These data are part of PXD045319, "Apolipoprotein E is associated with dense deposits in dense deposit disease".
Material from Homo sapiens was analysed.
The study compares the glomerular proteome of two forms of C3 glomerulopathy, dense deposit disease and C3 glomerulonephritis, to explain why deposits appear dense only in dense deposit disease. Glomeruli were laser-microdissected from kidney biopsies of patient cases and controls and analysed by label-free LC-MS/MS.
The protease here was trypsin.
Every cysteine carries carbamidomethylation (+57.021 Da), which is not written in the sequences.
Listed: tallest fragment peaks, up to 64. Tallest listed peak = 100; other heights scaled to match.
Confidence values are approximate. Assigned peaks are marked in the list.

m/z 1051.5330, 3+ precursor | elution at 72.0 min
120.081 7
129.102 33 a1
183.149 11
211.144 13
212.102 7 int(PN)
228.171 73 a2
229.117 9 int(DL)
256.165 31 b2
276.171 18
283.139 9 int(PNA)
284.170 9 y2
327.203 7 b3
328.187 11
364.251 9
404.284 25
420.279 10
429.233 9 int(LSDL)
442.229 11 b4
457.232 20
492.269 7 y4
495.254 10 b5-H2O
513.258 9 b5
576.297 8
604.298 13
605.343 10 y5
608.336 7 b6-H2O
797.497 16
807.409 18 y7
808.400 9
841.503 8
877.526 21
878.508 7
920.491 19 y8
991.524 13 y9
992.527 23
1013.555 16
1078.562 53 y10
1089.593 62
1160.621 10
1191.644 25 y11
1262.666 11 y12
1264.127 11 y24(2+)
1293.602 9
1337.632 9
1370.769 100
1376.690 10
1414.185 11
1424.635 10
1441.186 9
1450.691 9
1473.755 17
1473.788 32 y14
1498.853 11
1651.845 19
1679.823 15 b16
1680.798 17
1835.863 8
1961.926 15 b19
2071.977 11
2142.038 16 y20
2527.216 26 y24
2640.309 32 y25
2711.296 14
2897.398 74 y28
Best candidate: K(+27.99)VADALTNAVAHVDDMPNALSALSDLHAHK - 0.90
Modified residues: formylation on K1 | Mass error: +1.6 ppm | Share of listed intensity explained: 51% | Backbone bonds with an ion: 16 of 29 | Organism: Homo sapiens | Order not fixed by the main ion series: K1-V2, T7-V10, A11-M16, P17-N18, S24-D25, H27-A28, H29-K30